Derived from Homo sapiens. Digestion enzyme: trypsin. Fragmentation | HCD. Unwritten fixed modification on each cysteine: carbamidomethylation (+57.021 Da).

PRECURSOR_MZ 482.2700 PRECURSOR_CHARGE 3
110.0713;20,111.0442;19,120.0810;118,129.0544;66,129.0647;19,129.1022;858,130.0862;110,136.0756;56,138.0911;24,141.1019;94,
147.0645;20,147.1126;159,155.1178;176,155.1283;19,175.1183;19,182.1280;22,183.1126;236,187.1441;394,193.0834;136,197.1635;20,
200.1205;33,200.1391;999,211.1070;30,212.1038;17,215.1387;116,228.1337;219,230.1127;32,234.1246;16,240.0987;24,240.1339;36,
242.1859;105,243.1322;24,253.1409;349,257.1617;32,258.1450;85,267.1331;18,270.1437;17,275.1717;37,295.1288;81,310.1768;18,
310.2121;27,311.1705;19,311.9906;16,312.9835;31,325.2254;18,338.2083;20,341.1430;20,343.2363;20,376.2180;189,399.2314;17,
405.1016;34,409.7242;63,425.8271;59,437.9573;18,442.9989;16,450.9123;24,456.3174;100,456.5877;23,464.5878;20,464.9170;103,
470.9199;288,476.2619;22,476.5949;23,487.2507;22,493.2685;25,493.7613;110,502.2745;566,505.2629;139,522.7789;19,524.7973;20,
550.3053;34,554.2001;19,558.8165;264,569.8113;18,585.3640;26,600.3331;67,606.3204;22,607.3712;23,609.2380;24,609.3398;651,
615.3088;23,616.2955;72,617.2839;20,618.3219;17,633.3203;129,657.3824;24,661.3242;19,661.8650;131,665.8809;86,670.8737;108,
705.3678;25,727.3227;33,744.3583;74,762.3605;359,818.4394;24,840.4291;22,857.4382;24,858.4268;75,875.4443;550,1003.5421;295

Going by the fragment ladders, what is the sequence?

Precursor m/z = 482.2700, charge = 3+, neutral mass = 1443.788 Da.

Beginning at water plus a proton (19.018), read the y ions from the C-terminus:
y1 147.1126: +128.0948 = K
y2 275.1717: +128.0591 = Q
y3 376.2180: +101.0463 = T
y4 505.2629: +129.0449 = E
y5 633.3203: +128.0574 = Q
y6 762.3605: +129.0402 = E
y7 875.4443: +113.0838 = L/I
y8 1003.5421: +128.0978 = K
Delta (MH+ - last y): 441.25 = residues not identified by this step

What the steps support is <gap 441.25>KLEQETQK; they leave the rest open. Any L could be I.

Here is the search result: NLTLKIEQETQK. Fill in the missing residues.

NLTL weighs 441.259, for the gap of 441.25.
Calculated mass 1443.793 Da; observed 1443.788 Da.

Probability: 0.99
Fragment matches:
- 129.1022: y1-H2O
- 130.0862: y1-NH3
- 138.0911: y2++
- 147.1126: y1
- 187.1441: int LT-CO
- 200.1391: a2
- 211.1070: b2-NH3
- 212.1038: int TQ-H2O
- 215.1387: int LT
- 228.1337: b2
- 230.1127: int TQ
- 242.1859: int LK
- 243.1322: int IE
- 257.1617: y2-H2O
- 258.1450: y2-NH3
- 275.1717: y2
- 311.1705: b3-H2O
- 325.2254: int TLK-H2O
- 343.2363: int TLK
- 376.2180: y3
- 456.3174: int LTLK
- 476.2619: prec-H2O+++
- 476.5949: prec-NH3+++
- 487.2507: y4-H2O
- 493.2685: y8-H2O++
- 493.7613: y8-NH3++
- 502.2745: y8++
- 505.2629: y4
- 550.3053: y9-NH3++
- 558.8165: y9++
- 600.3331: y10-H2O++
- 609.3398: y10++
- 615.3088: y5-H2O
- 616.2955: y5-NH3
- 633.3203: y5
- 665.8809: y11++
- 744.3583: y6-H2O
- 762.3605: y6
- 857.4382: y7-H2O
- 858.4268: y7-NH3
- 875.4443: y7
- 1003.5421: y8